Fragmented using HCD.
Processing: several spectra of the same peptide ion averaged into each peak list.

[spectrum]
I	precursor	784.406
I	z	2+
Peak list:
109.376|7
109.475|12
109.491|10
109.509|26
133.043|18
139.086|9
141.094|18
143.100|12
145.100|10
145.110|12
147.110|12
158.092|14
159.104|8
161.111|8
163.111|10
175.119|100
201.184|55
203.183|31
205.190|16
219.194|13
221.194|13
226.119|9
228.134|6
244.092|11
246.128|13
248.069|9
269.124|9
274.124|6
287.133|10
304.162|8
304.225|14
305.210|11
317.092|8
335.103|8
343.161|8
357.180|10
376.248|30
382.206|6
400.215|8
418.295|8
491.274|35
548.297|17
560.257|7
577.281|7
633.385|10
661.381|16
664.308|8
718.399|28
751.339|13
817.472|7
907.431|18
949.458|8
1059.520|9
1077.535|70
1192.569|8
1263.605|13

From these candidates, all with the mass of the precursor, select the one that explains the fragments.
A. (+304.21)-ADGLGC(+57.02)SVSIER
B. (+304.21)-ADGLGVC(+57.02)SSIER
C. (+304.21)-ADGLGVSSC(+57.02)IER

Answer: C ((+304.21)-ADGLGVSSC(+57.02)IER). b and y ions that find a matching peak: 10 for A, 12 for B and 14 for C.

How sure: 0.99
Labelled peaks:
imm C(cam): 133.043
y1-NH3: 158.092
y1: 175.119
internal-GLG: 228.134
internal-C(+57.02)I-CO: 246.128
internal-SC(+57.02): 248.069
internal-C(+57.02)I: 274.124
y2-NH3: 287.133
y2: 304.162
whole tag: 305.210
internal-SSC(+57.02)-H2O: 317.092
internal-SSC(+57.02): 335.103
internal-DGLG: 343.161
b1: 376.248
y3-NH3: 400.215
b2: 491.274
b3: 548.297
y4: 577.281
a4: 633.385
b4: 661.381
y5: 664.308
b5: 718.399
y6: 751.339
b6: 817.472
y8: 907.431
y10-H2O: 1059.520
y10: 1077.535
y11: 1192.569